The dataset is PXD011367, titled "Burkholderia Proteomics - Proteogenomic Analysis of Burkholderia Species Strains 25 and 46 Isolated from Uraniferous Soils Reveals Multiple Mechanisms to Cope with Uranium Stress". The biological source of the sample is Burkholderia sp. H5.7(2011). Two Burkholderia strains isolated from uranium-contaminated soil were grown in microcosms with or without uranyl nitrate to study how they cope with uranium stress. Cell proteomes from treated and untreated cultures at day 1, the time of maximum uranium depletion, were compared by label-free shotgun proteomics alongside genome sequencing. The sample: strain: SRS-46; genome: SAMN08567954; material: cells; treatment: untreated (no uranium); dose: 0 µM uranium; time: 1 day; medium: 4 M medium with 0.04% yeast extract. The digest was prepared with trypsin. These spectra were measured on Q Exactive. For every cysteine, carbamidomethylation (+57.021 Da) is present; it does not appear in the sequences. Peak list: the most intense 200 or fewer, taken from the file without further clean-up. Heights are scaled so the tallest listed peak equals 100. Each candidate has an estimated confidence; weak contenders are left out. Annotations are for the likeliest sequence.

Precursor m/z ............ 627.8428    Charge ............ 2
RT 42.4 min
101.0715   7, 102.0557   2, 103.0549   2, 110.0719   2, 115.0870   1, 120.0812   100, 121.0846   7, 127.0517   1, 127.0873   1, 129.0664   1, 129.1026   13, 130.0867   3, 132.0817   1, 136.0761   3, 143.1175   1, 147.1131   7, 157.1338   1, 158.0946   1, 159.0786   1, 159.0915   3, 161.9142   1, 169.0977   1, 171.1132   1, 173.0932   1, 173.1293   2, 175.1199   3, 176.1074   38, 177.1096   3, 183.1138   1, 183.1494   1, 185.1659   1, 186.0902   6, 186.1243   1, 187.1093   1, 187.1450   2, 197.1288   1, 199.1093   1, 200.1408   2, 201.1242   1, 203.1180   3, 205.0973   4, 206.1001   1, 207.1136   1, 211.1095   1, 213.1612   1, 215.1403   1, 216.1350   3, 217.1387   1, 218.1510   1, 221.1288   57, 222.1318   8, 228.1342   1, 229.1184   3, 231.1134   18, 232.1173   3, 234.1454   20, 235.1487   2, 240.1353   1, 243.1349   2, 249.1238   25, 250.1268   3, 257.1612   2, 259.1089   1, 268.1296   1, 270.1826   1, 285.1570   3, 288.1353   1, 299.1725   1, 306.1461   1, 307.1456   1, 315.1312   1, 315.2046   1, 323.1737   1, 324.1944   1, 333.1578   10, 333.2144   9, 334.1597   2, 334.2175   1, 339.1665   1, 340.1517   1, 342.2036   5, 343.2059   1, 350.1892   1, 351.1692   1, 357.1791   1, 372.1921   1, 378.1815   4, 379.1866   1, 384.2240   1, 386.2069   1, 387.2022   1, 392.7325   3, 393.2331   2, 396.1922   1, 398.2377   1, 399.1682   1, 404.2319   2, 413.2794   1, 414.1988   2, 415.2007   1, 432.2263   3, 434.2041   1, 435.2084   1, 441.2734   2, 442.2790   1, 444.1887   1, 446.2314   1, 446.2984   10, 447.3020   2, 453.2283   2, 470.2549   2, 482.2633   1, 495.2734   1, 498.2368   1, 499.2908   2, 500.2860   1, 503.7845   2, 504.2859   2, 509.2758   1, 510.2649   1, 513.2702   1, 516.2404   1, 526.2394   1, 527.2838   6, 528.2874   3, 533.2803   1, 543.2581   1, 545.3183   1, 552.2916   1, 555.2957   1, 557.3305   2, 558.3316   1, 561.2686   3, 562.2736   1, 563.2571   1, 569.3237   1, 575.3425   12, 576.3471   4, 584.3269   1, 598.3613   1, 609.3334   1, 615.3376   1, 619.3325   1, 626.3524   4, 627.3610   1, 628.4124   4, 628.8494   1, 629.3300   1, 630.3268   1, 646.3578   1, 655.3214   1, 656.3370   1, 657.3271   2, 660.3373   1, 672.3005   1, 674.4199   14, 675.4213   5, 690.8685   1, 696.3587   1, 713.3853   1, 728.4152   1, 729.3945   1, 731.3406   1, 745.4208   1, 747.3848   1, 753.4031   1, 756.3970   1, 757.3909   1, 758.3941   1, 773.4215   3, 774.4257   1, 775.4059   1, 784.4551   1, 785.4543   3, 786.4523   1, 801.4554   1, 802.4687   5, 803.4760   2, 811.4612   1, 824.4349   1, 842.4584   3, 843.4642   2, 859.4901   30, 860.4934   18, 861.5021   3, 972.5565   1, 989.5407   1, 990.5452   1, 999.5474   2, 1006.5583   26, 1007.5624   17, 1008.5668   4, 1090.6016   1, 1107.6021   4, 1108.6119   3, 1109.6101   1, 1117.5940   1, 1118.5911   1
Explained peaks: immonium Q (101.0715) | immonium E (102.0557) | immonium F (120.0812) | immonium F 13C (121.0846) | y1-H2O (129.1026) | y1-NH3 (130.0867) | y1 (147.1131) | int(VS-H2O) (169.0977) | int(LV-CO) (185.1659) | int(VS) (187.1093) | int(QV-CO) (200.1408) | int(VE-CO) (201.1242) | int(FG) (205.0973) | int(FG) 13C (206.1001) | int(VE-H2O) (211.1095) | int(LV) (213.1612) | int(EL-CO) (215.1403) | y2-H2O (216.1350) | y2-H2O 13C (217.1387) | a2 (221.1288) | a2 13C (222.1318) | int(QV) (228.1342) | int(VE) (229.1184) | b2-H2O (231.1134) | b2-H2O 13C (232.1173) | y2 (234.1454) | y2 13C (235.1487) | int(EL) (243.1349) | b2 (249.1238) | b2 13C (250.1268) | int(GQV) (285.1570) | int(TFG-H2O) (288.1353) | int(TFG) (306.1461) | y3-H2O (315.2046) | int(VEL-H2O) (324.1944) | int(FGQ) (333.1578) | y3 (333.2144) | int(FGQ) 13C (334.1597) | y3 13C (334.2175) | int(QVE-H2O) (339.1665) | int(VEL) (342.2036) | int(VEL) 13C (343.2059) | int(QVE) (357.1791) | b3-H2O (378.1815) | b3-H2O 13C (379.1866) | y7-H2O^2 (392.7325) | y7-H2O^2 13C (393.2331) | b3 (396.1922) | int(GQVE) (414.1988) | int(GQVE) 13C (415.2007) | int(FGQV) (432.2263) | int(TFGQ) (434.2041) | b4-H2O (435.2084) | int(VELV) (441.2734) | int(VELV) 13C (442.2790) | y4 (446.2984) | y4 13C (447.3020) | y9-NH3^2 (495.2734) | y9^2 (503.7845) | y9^2 13C (504.2859) | y5-H2O (557.3305) | y5-H2O 13C (558.3316) | b5-H2O (563.2571) | y5 (575.3425) | y5 13C (576.3471) | precursor-NH3^2 (619.3325) | y7-H2O (784.4551) | y7 (802.4687) | y7 13C (803.4760) | y8-NH3 (842.4584) | y8-NH3 13C (843.4642) | y8 (859.4901) | y8 13C (860.4934) | y8 13C2 (861.5021) | y9-NH3 (989.5407) | y9-NH3 13C (990.5452) | y9 (1006.5583) | y9 13C (1007.5624) | y9 13C2 (1008.5668) | y10 (1107.6021) | y10 13C (1108.6119) | y10 13C2 (1109.6101)
Peptide call: FTFGQVELVSK, 99%
PTMs: none; Monoisotopic mass: 1253.6656 Da; Error: +4.3 ppm; Share of listed intensity explained: 73%; Bond coverage: 9 of 10; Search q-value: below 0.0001; Residues the ladder does not order: Q5-V6